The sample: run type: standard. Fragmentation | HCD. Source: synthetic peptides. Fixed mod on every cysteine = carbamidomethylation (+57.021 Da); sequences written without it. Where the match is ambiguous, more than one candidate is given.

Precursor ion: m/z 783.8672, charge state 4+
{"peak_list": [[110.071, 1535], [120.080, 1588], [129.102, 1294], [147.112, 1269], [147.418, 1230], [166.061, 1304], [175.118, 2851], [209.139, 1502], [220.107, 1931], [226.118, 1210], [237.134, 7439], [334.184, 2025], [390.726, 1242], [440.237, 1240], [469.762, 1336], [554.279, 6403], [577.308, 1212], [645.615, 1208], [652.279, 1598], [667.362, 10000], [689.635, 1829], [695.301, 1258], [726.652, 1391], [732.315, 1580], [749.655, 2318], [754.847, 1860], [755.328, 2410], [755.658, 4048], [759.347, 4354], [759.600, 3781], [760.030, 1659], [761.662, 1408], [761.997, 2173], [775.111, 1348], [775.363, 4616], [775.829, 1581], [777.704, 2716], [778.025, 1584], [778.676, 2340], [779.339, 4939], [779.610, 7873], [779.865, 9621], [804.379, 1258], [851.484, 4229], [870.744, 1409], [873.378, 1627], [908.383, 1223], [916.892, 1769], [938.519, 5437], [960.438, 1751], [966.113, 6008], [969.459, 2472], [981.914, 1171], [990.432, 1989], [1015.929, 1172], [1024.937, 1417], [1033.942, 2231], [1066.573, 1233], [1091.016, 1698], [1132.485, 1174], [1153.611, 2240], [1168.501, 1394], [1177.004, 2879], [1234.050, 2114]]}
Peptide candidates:
  VHTGERPYKCGECGNSFSQSAILNQHR [probable]
Molecular formula: C130H202N44O43S2
Monoisotopic mass: 3131.4414 Da
Cleavages seen: 12 of 26
Precursor neutral mass: 3131.440 Da
Order not shown by the fragments: V1-H2, T3-N15, Q25-H26
Fragment annotation: immonium H 110.071; immonium F 120.080; y_3 3+ 147.418; y_1 175.118; a_2 209.139; b_2 237.134; y_5 2+ 334.184; y_6 2+ 390.726; y_3 440.237; y_8 2+ 469.762; y_4 554.279; y_10 2+ 577.308; y_5 667.362; b_18 3+ 689.635; b_19 3+ 732.315; b_13-NH3 2+ 779.339; precursor-NH3 4+ 779.610; precursor-NH3 4+ isotope 779.865; y_7 851.484; b_15 2+ 873.378; b_16-NH3 2+ 908.383; b_16 2+ 916.892; y_8 938.519; y_25 3+ 966.113; b_17-NH3 2+ 981.914; b_17 2+ 990.432; b_18-H2O 2+ 1024.937; b_18 2+ 1033.942; y_9 1066.573; b_20-H2O 2+ 1132.485; y_10 1153.611; b_21-NH3 2+ 1168.501; b_21 2+ 1177.004